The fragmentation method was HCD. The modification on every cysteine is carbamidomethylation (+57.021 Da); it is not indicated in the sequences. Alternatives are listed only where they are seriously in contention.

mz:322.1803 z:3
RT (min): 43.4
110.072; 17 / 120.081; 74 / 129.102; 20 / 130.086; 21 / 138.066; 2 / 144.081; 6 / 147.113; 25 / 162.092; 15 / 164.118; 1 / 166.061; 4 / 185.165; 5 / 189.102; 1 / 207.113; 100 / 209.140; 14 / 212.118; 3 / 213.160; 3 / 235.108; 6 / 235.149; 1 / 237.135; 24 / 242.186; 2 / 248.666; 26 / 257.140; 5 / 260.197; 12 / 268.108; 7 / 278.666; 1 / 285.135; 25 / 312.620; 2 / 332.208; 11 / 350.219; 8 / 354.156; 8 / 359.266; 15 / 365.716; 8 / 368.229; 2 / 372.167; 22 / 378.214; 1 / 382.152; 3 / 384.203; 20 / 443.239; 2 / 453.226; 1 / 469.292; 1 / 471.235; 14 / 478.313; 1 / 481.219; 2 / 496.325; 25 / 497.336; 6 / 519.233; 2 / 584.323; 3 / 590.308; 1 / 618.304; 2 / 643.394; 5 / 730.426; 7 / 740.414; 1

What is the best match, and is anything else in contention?
SFSFHVIK
Est. probability: 99%
Next best: none

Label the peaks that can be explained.
207.113,a2
120.081,imm F
248.666,y4²⁺
285.135,int FH
496.325,y4
147.113,y1
237.135,int HV
372.167,int SFH
130.086,y1-NH3
384.203,int FHV
129.102,y1-H2O
110.072,imm H
359.266,y3
471.235,int SFHV
209.140,int HV-CO
260.197,y2
354.156,int SFH-H2O
365.716,y6²⁺
350.219,int HVI
730.426,y6
235.108,b2
257.140,int FH-CO
185.165,int VI-CO
643.394,y5
213.160,int VI
519.233,int FSFH
242.186,y2-H2O
478.313,y4-H2O

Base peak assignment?
Peak m/z 207.113 -> a2: the first 2 residues (SF), charge 1+, minus CO.

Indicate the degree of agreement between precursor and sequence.
That is an error of +1.3 ppm, since the calculated m/z is 322.1799.

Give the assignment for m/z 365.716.
That's y6²⁺ at m/z 365.716, in other words the last 6 residues (SFHVIK), charge 2+.

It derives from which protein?
Cerebellin-4 (CBLN4, Q9NTU7), residues 121 to 128.